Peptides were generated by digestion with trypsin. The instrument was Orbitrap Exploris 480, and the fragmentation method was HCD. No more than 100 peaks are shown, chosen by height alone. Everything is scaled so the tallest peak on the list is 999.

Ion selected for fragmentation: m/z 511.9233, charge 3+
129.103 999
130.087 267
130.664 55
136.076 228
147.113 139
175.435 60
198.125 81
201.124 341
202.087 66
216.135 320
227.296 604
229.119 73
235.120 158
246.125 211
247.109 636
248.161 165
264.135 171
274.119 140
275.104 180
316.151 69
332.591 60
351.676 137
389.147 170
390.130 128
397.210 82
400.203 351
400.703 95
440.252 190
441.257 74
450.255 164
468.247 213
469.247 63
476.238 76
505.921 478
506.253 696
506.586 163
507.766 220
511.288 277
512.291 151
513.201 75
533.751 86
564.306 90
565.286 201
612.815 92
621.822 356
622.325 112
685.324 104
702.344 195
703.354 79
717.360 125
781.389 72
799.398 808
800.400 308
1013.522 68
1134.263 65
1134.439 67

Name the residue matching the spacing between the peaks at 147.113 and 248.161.
gap=101.048; residue=threonine (T); residue mass=101.048

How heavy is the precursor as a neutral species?
1532.748 Da = 3 × (m/z − 1.00728).

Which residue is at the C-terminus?
That is lysine (K).

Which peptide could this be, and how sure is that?
QYDISKPHDTTTK
Estimated probability: 99%

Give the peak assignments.
147.113 is y1; 248.161 is y2; 450.255 is y4; 565.286 is y5; 702.344 is y6; 351.676 is y6^2; 799.398 is y7; 400.203 is y7^2; 507.766 is y9^2; 564.306 is y10^2; 621.822 is y11^2; 129.103 is y1-H2O; 130.087 is y1-NH3; 685.324 is y6-NH3; 781.389 is y7-H2O; 612.815 is y11-H2O^2; 274.119 is b2-H2O; 275.104 is b2-NH3; 389.147 is b3-H2O; 390.130 is b3-NH3; 717.360 is b6-H2O; 476.238 is b8-H2O^2; 533.751 is b9-H2O^2; 264.135 is a2; 505.921 is parent-H2O^3; 506.253 is parent-NH3^3; 198.125 is SK-H2O internal; 201.124 is IS internal; 216.135 is SK internal; 229.119 is DI internal; 235.120 is PH internal; 316.151 is DIS internal; 136.076 is imm Y; 400.703 is y7^2 isotope; 506.586 is parent-NH3^3 isotope; 622.325 is y11^2 isotope; 703.354 is y6 isotope; 800.400 is y7 isotope

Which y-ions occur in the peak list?
y1, y2, y4, y5, y6, y7, y9, y10 and y11.

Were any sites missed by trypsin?
No site was missed.

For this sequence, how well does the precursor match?
Calc. m/z 511.9230, error +0.6 ppm.

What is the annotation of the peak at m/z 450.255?
m/z 450.255, ion y4, the last 4 residues (TTTK), charge 1+.